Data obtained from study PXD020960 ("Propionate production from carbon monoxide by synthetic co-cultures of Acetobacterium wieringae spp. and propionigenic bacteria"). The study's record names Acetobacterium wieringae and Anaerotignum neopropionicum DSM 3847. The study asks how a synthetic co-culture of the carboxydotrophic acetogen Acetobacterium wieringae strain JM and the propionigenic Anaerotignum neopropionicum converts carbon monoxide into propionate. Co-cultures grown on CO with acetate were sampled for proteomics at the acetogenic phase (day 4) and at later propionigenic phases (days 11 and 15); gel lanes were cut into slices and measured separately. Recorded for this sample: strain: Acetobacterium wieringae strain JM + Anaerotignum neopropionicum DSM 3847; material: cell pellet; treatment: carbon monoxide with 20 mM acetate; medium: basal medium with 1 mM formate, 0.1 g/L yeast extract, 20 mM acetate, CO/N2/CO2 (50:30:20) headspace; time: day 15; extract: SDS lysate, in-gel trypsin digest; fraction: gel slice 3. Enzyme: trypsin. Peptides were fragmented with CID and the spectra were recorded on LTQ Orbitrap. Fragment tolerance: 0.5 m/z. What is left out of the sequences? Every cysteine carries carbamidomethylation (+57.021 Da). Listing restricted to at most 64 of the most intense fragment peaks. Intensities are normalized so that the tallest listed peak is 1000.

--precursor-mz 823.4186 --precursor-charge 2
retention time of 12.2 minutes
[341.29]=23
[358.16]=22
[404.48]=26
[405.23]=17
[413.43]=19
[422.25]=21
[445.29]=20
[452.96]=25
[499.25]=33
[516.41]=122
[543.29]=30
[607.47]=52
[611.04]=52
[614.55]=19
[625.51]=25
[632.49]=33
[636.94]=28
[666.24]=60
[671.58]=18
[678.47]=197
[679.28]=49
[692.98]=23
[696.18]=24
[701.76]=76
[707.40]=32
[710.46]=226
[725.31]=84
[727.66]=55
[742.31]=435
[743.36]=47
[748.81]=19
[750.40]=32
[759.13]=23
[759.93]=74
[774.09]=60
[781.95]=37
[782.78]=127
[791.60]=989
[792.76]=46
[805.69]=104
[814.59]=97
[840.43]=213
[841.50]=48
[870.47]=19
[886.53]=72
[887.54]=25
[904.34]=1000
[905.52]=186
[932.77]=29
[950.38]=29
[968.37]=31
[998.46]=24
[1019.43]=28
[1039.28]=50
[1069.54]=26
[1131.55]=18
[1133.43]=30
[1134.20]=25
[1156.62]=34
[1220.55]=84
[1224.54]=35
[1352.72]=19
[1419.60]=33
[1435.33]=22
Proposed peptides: {"LIAQSNDPEAGKQM(+15.99)K": "99%"}
Explained intensity: 50%
Bond coverage: 9 of 14
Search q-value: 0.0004
Cleavage: one end was not made by the enzyme
Labelled peaks:
mz,ion
422.25,y3
607.47,y5
678.47,y6
904.34,y8
1019.43,y9
1133.43,y10
1220.55,y11
1419.60,y13
710.46,y13++
742.31,b7
968.37,b9
1039.28,b10
1224.54,b12
1352.72,b13
886.53,y8-H2O
725.31,b7-NH3
950.38,b9-H2O
814.59,parent-H2O++
679.28,y6 isotope
743.36,b7 isotope
905.52,y8 isotope